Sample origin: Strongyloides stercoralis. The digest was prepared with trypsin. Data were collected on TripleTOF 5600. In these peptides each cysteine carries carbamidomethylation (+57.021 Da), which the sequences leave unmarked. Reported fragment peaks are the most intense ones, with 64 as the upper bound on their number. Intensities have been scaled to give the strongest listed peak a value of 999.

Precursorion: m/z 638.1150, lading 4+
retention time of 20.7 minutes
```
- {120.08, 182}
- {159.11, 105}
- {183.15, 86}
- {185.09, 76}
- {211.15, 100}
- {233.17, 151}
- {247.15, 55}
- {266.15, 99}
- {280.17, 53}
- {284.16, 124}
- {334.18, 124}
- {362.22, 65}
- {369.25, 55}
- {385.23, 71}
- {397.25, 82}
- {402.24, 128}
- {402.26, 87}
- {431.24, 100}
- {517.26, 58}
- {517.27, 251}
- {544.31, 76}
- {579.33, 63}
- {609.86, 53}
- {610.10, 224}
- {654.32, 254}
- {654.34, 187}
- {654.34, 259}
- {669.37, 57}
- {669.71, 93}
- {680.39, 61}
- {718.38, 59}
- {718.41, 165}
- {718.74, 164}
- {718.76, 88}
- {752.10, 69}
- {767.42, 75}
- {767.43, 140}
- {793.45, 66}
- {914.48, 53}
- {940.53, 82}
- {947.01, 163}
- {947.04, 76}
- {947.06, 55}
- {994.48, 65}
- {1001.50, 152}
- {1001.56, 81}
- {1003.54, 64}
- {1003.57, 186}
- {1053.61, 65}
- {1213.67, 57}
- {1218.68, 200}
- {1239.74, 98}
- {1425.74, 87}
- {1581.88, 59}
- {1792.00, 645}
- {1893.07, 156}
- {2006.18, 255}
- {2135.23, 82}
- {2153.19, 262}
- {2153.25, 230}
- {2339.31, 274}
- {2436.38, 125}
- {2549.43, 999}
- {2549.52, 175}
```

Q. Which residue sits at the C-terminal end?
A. Arginine (R)

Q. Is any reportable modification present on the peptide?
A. None to report.

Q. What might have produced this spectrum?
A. LPSVFLTPIRPDLVSFIHDQVR (confidence 0.99)

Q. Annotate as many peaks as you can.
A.
m/z 120.08: immonium F
m/z 183.15: a2
m/z 211.15: b2
m/z 266.15: int(PSV-H2O)
m/z 284.16: int(PSV)
m/z 334.18: int(SVF)
m/z 369.25: a4
m/z 397.25: b4
m/z 402.24: y3
m/z 517.27: y4
m/z 544.31: b5
m/z 654.34: y5
m/z 669.37: y17^3+
m/z 718.41: y18^3+
m/z 767.42: y6
m/z 914.48: y7
m/z 947.01: y16^2+
m/z 1001.50: y8
m/z 1003.57: y17^2+
m/z 1213.67: y10
m/z 1218.68: y21^2+
m/z 1425.74: y12
m/z 1792.00: y15
m/z 2153.19: y18
m/z 2339.31: y20
m/z 2436.38: y21
m/z 2549.43: prec

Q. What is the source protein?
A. Ribos_L4_asso_C domain-containing protein (A0A0K0E1N0), residues 23 to 44.

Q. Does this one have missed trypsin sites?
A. No missed sites.